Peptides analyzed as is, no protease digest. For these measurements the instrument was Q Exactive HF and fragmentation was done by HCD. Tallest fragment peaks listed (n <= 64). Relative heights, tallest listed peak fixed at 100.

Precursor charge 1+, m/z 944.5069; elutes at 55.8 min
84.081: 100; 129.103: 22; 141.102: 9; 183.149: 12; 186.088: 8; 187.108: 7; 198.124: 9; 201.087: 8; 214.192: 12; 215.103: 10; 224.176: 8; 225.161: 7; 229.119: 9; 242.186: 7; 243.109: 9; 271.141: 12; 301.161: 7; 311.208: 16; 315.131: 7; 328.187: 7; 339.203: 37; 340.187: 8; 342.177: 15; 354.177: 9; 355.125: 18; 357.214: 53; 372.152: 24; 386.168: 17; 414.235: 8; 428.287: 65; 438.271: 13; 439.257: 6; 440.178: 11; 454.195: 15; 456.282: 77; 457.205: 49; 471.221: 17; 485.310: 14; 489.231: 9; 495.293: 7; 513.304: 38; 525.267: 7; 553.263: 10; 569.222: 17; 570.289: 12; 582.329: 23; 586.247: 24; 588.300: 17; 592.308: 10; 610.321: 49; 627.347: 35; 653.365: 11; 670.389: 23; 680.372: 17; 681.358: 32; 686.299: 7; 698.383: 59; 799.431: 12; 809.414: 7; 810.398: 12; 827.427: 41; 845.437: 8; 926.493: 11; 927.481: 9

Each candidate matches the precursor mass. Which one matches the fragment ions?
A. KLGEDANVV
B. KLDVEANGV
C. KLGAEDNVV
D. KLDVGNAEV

Select D (KLDVGNAEV). b and y ions matched in the spectrum: 2 for A, 6 for B, 2 for C and 9 for D.

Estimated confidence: near certain, 99%
Marked peaks: 84.081 -> immonium K-NH3, 186.088 -> NA internal, 187.108 -> DV-CO internal, 201.087 -> AE internal, 214.192 -> a2+, 215.103 -> DV internal, 229.119 -> y2-H2O+, 242.186 -> b2+, 243.109 -> GNA internal, 271.141 -> VGN internal, 315.131 -> NAE internal, 328.187 -> LDV internal, 342.177 -> VGNA internal, 357.214 -> b3+, 372.152 -> GNAE internal, 386.168 -> DVGN internal, 428.287 -> a4+, 438.271 -> b4-H2O+, 439.257 -> b4-NH3+, 456.282 -> b4+, 471.221 -> y5-H2O+, 485.310 -> a5+, 489.231 -> y5+, 495.293 -> b5-H2O+, 513.304 -> b5+, 570.289 -> y6-H2O+, 588.300 -> y6+, 610.321 -> b6-NH3+, 627.347 -> b6+, 670.389 -> a7+, 680.372 -> b7-H2O+, 681.358 -> b7-NH3+, 686.299 -> y7-NH3+, 698.383 -> b7+, 799.431 -> a8+, 809.414 -> b8-H2O+, 810.398 -> b8-NH3+, 827.427 -> b8+, 926.493 -> p-H2O+, 927.481 -> p-NH3+